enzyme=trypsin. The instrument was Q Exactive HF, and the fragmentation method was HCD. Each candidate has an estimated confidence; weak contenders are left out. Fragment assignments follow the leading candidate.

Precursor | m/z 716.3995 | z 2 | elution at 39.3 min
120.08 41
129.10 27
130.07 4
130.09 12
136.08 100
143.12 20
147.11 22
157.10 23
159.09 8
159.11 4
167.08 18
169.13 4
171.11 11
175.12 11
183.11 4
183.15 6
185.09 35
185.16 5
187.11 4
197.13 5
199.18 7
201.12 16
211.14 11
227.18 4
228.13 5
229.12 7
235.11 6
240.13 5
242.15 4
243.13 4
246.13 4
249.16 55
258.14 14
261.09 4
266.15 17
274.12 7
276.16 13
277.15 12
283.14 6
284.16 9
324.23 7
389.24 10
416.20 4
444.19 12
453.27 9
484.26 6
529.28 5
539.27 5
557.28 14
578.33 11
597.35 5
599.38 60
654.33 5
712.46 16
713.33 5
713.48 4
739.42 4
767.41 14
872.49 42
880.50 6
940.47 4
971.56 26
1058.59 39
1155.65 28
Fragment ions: 147.11 [y1 +K]; 276.16 [y2 +E]; 389.24 [y3 +I]; 599.38 [y5 +PL]; 712.46 [y6 +L]; 872.49 [y7 +C(+57.02)]; 971.56 [y8 +V]; 1058.59 [y9 +S]; 1155.65 [y10 +P]; 578.33 [y10++]; 277.15 [b2 +LY]; 129.10 [y1-H2O]; 130.09 [y1-NH3]; 258.14 [y2-H2O]; 249.16 [a2]; 157.10 [int. PS-CO]; 159.11 [int. SV-CO]; 167.08 [int. PS-H2O]; 183.15 [int. LP-CO]; 185.09 [int. PS]; 187.11 [int. SV]; 199.18 [int. LI-CO]; 211.14 [int. LP]; 227.18 [int. LI]; 243.13 [int. IE]; 246.13 [int. C(+57.02)L-CO]; 266.15 [int. PSV-H2O]; 274.12 [int. C(+57.02)L]; 284.16 [int. PSV]; 324.23 [int. LPL]; 444.19 [int. PSVC(+57.02)]; 453.27 [int. PLIE]; 484.26 [int. C(+57.02)LPL]; 557.28 [int. PSVC(+57.02)L]; 654.33 [int. PSVC(+57.02)LP]; 136.08 [immonium Y]
Interpretation: LYPSVC(+57.02)LPLIEK
Probability correct: 0.99
Next best: n/a
Error: +0.1 ppm | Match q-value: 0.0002 | Neutral mass: 1430.784 Da